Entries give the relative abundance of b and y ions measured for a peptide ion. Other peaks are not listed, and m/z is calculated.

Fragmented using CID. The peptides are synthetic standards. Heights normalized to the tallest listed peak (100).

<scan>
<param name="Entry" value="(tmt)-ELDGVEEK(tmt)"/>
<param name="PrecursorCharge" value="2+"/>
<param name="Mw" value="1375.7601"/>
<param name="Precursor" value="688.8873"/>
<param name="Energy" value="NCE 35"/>
<mz_array>359.213 376.276 472.297 505.318 587.324 634.361 644.345 733.429 743.414 790.451 872.456 905.478 1001.499 1018.562</mz_array>
<intensity_array>18 19 12 18 100 15 9 3 9 92 15 15 13 16</intensity_array>
<label>"b1" "y1" "b2" "y2" "b3" "y3" "b4" "y4" "b5" "y5" "b6" "y6" "b7" "y7"</label>
</scan>

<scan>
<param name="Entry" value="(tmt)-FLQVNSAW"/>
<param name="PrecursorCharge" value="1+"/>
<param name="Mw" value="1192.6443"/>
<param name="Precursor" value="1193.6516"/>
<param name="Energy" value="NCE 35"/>
<mz_array>377.239 490.323 618.381 717.450 817.420 831.493 918.525 989.562</mz_array>
<intensity_array>8 14 45 38 2 38 52 100</intensity_array>
<label>"b1" "b2" "b3" "b4" "y7" "b5" "b6" "b7"</label>
</scan>

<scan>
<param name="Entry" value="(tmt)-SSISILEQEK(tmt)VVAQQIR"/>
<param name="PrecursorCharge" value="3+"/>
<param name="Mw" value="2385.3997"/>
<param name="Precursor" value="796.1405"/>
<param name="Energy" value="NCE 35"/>
<mz_array>288.203 317.202 404.234 416.262 517.318 544.320 585.880 604.350 615.357 650.401 714.426 717.434 778.952 787.464 813.494 830.518 835.494 836.998 886.532 892.036 922.051 935.552 959.561 986.080 992.094 1035.610 1050.109 1087.620 1106.651 1170.752 1216.662 1299.795 1427.853 1556.896 1669.980</mz_array>
<intensity_array>4 7 12 7 12 9 34 27 34 14 100 32 20 36 29 27 25 77 71 12 45 46 34 32 18 38 46 11 52 9 18 5 4 4 4</intensity_array>
<label>"y2" "b1" "b2" "y3" "b3" "y4" "y8(2+)" "b4" "y5" "y9(2+)" "y6" "b5" "y11(2+)" "b10(2+)" "y7" "b6" "y12(2+)" "b11(2+)" "b12(2+)" "y13(2+)" "b13(2+)" "y14(2+)" "b7" "b14(2+)" "y15(2+)" "y16(2+)" "b15(2+)" "b8" "b16(2+)" "y8" "b9" "y9" "y10" "y11" "y12"</label>
</scan>

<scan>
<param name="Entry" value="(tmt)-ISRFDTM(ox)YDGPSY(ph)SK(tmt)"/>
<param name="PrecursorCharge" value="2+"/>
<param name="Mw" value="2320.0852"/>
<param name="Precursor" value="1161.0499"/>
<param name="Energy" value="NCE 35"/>
<mz_array>376.276 463.308 548.787 586.387 613.271 706.337 733.456 764.869 793.369 794.826 848.483 868.360 890.422 929.900 946.410 947.444 949.530 989.926 1062.471 1096.566 1225.534 1259.629 1374.656 1431.678 1473.617</mz_array>
<intensity_array>3 2 1 2 14 3 2 4 3 1 29 4 4 15 6 100 4 3 7 15 3 3 80 3 12</intensity_array>
<label>"y1" "y2" "b7(2+)" "b3" "y8(2+)" "y3" "b4" "b11(2+)" "y4" "y11(2+)" "b5" "y12(2+)" "y5" "b13(2+)" "y13(2+)" "y6" "b6" "y14(2+)" "y7" "b7" "y8" "b8" "b9" "b10" "y10"</label>
</scan>

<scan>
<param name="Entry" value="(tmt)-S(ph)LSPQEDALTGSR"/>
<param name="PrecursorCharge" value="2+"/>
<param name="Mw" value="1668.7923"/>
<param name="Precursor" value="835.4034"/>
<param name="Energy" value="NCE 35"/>
<mz_array>319.172 360.188 397.169 420.220 510.253 533.304 537.265 580.781 597.285 604.341 694.337 719.368 822.396 848.411 951.439 976.469 1066.466 1073.522 1137.503 1160.554 1250.587 1273.638 1495.688</mz_array>
<intensity_array>4 2 15 9 3 6 4 3 10 100 5 18 3 7 13 4 45 88 4 32 8 21 1</intensity_array>
<label>"y3" "y7(2+)" "b1" "y4" "b2" "y5" "y10(2+)" "y11(2+)" "b3" "y6" "b4" "y7" "b5" "y8" "b6" "y9" "b7" "y10" "b8" "y11" "b9" "y12" "b12"</label>
</scan>

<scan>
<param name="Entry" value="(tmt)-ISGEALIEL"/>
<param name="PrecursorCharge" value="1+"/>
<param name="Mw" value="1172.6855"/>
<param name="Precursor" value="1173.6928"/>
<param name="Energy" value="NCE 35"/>
<mz_array>343.254 430.286 487.313 616.350 687.387 800.472 913.556 1042.598</mz_array>
<intensity_array>2 4 3 29 46 99 100 89</intensity_array>
<label>"b1" "b2" "y4" "b4" "b5" "b6" "b7" "b8"</label>
</scan>

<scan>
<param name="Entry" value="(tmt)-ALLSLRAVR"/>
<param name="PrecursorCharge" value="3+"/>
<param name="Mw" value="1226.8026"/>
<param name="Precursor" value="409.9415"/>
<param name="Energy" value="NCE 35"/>
<mz_array>173.116 175.119 251.166 274.187 301.207 345.224 351.224 414.291 442.300 464.309 477.819 501.326 527.375 614.410 701.442 727.492</mz_array>
<intensity_array>4 27 2 7 22 32 5 32 29 21 25 2 100 32 2 4</intensity_array>
<label>"y3(2+)" "y1" "y4(2+)" "y2" "b1" "y3" "y6(2+)" "b2" "b6(2+)" "y8(2+)" "b7(2+)" "y4" "b3" "y5" "y6" "b5"</label>
</scan>

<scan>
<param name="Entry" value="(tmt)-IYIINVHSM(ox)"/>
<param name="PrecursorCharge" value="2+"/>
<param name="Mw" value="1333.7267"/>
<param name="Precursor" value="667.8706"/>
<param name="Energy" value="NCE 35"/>
<mz_array>253.085 343.254 390.144 489.213 506.318 541.832 585.348 603.255 619.402 716.340 732.486 829.424 846.529 945.597 992.487 1082.656</mz_array>
<intensity_array>7 8 21 4 6 69 88 6 16 4 16 3 46 100 12 14</intensity_array>
<label>"y2" "b1" "y3" "y4" "b2" "b7(2+)" "b8(2+)" "y5" "b3" "y6" "b4" "y7" "b5" "b6" "y8" "b7"</label>
</scan>

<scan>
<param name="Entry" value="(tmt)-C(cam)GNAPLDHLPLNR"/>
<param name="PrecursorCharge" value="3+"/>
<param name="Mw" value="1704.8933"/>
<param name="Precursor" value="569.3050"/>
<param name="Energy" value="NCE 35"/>
<mz_array>175.119 289.162 375.224 390.201 402.246 432.738 447.222 489.280 499.299 537.806 547.766 561.265 604.308 612.383 632.302 658.857 709.377 749.442 766.398 842.439 864.469 957.466 977.553 1074.605</mz_array>
<intensity_array>2 1 19 1 2 7 1 2 100 24 87 8 52 22 29 1 2 10 6 7 7 24 2 1</intensity_array>
<label>"y1" "y2" "y6(2+)" "b1" "y3" "y7(2+)" "b2" "y8(2+)" "y4" "y9(2+)" "b8(2+)" "b3" "b9(2+)" "y5" "b4" "y12(2+)" "b11(2+)" "y6" "b12(2+)" "b6" "y7" "b7" "y8" "y9"</label>
</scan>

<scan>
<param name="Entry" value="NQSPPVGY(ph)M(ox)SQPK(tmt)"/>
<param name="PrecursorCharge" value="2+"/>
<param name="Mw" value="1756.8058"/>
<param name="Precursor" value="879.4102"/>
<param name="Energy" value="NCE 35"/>
<mz_array>376.276 473.328 601.387 623.315 666.317 680.336 688.419 714.843 758.359 822.389 835.455 1135.506 1285.492 1331.627 1428.680</mz_array>
<intensity_array>2 21 1 3 3 1 1 100 19 10 4 7 5 2 2</intensity_array>
<label>"y1" "y2" "y3" "b6" "y9(2+)" "b7" "y4" "y10(2+)" "y11(2+)" "y12(2+)" "y5" "y7" "b11" "y9" "y10"</label>
</scan>

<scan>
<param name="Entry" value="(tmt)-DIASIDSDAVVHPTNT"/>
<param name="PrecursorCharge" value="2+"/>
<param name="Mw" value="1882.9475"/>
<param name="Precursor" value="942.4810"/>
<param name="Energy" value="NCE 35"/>
<mz_array>345.197 432.209 458.281 529.318 569.268 616.350 668.336 713.844 726.880 729.434 767.405 775.407 825.930 838.442 844.461 882.952 1040.501 1046.520 1117.557 1155.528 1216.626 1268.612 1315.694 1355.644 1426.681 1452.753 1539.765</mz_array>
<intensity_array>7 23 6 10 11 9 7 3 55 12 3 4 11 14 41 17 16 36 26 4 52 2 100 3 4 44 3</intensity_array>
<label>"b1" "y4" "b2" "b3" "y5" "b4" "y6" "y14(2+)" "b12(2+)" "b5" "y7" "b13(2+)" "b14(2+)" "y8" "b6" "b15(2+)" "y10" "b8" "b9" "y11" "b10" "y12" "b11" "y13" "y14" "b12" "y15"</label>
</scan>